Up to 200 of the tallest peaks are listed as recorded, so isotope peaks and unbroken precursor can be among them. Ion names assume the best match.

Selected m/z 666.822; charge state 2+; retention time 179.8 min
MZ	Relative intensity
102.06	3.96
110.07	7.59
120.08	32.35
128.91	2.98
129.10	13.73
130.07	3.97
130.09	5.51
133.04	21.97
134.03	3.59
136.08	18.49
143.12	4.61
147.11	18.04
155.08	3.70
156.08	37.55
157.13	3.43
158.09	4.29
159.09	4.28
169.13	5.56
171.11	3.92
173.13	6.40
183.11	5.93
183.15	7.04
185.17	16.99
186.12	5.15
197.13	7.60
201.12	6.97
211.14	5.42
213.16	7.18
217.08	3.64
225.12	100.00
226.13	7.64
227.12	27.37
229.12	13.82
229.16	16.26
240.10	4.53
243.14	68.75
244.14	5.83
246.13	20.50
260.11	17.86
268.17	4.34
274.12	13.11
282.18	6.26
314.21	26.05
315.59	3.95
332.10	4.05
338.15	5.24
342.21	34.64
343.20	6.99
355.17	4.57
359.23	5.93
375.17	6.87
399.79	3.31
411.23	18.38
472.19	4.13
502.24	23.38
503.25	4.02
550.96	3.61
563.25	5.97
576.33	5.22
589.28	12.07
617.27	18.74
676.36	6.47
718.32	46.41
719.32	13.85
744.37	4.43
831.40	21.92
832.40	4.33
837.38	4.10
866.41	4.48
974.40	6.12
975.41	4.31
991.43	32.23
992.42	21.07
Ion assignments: 156.08 [y1 +H]; 227.12 [y2 +A]; 355.17 [y3 +Q]; 617.27 [y5 +DF]; 718.32 [y6 +T]; 991.43 [y8 +C[+57.0215]L]; 243.14 [b2 +[+42.0106]-SL]; 342.21 [b3 +V]; 502.24 [b4 +C[+57.0215]]; 831.40 [b7 +LTD]; 338.15 [y3-NH3]; 974.40 [y8-NH3]; 225.12 [b2-H2O]; 102.06 [a1]; 314.21 [a3]; 185.17 [internal LV-CO]; 213.16 [internal LV]; 217.08 [internal TD]; 246.13 [internal C[+57.0215]L-CO]; 260.11 [internal VC[+57.0215]]; 274.12 [internal C[+57.0215]L]; 375.17 [internal C[+57.0215]LT]; 110.07 [imm H]; 120.08 [imm F]; 133.04 [imm C(cam)]; 226.13 [b2-H2O 13C]; 244.14 [b2 13C]; 719.32 [y6 13C]; 832.40 [b7 13C]; 975.41 [y8-NH3 13C]
Peptide candidates:
* [+42.0106]-SLVC[+57.0215]LTDFQAH, probability 99%
Chemical formula: C58H89N15O19S; Theoretical neutral mass: 1331.6180 Da; Share of listed intensity explained: 68%; Protein: 2-Hydroxyacid oxidase 2 (HAO2, Q9NYQ3); Species: Homo sapiens; Measured neutral mass: 1331.629 Da

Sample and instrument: Sample organism: Homo sapiens. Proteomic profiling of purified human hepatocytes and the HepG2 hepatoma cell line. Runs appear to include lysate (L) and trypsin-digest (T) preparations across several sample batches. Sample conditions: method: Q Exactive, LC-MS/MS. Fragmentation = HCD.